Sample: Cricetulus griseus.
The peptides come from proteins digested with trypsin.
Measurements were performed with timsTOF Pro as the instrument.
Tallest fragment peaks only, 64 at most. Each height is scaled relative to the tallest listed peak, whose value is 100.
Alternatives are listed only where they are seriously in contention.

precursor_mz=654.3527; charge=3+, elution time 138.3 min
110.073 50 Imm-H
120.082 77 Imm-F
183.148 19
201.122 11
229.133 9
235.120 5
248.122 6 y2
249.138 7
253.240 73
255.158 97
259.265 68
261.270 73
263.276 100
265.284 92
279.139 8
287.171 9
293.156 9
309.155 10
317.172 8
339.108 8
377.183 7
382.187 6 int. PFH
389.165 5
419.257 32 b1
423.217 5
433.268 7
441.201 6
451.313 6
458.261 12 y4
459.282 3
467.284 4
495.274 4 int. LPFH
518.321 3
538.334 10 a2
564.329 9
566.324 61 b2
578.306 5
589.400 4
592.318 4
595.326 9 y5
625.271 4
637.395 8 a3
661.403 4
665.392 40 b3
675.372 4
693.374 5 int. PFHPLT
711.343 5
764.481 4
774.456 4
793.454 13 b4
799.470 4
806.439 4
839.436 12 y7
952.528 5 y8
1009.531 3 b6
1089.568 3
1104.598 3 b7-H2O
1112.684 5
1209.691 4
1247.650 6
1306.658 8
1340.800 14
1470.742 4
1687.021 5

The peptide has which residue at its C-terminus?
Q, glutamine.

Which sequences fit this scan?
(+304.21)-NFVQTDLPFHPLTQ (confidence 99%)

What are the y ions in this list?
y2, y4, y5, y7 and y8.

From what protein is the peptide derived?
Myosin-binding protein H-like (I79_019395, G3I7A8), residues 302 to 315 (other genes whose proteins hold it: 2).

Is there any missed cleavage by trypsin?
It has none.